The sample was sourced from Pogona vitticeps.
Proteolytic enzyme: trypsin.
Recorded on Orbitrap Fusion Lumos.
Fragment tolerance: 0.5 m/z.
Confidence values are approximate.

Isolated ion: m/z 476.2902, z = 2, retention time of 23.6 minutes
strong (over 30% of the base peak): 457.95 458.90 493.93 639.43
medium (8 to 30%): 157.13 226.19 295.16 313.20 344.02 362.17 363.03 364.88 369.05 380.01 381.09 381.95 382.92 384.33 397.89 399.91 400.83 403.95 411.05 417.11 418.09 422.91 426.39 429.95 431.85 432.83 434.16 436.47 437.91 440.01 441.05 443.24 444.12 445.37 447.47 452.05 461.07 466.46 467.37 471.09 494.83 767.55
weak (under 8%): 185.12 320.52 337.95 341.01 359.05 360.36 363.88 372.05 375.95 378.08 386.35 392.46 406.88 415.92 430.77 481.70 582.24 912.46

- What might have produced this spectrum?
  SPKPAPAKR
Match confidence: 0.95

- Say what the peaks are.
    157.13 a2+ or y1-H2O+
  185.12 b2+
  295.16 b3-H2O+
  313.20 b3+
  320.52 y6++
  384.33 y7++
  467.37 p-H2O++
  639.43 y6+
  767.55 y7+

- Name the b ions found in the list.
  b2 and b3.

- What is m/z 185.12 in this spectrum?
  What appears at m/z 185.12 is b2+, namely the first 2 residues (SP), charge 1+.